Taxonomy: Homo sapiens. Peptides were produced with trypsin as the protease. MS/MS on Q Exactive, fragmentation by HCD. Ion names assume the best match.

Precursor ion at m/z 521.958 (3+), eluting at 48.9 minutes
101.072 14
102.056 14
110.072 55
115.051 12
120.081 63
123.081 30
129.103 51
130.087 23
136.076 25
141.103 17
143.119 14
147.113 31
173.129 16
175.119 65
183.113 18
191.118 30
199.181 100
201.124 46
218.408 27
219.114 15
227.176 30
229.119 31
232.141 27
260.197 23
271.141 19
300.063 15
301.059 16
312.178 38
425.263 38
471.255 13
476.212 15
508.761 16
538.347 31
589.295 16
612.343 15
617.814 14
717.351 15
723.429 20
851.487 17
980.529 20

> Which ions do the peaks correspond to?
y1 = 175.119; y2 = 312.178; y3 = 425.263; y4 = 538.347; y6 = 723.429; y7 = 851.487; y8 = 980.529; b2 = 229.119; a2 = 201.124; int(DLK(gg)) = 471.255; imm. Q = 101.072; imm. E = 102.056; imm. H = 110.072

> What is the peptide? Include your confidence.
1. IDLK(gg)EQGQLLHR [high]

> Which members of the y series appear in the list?
y1, y2, y3, y4, y6, y7 and y8.

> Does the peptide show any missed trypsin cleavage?
Count: 0.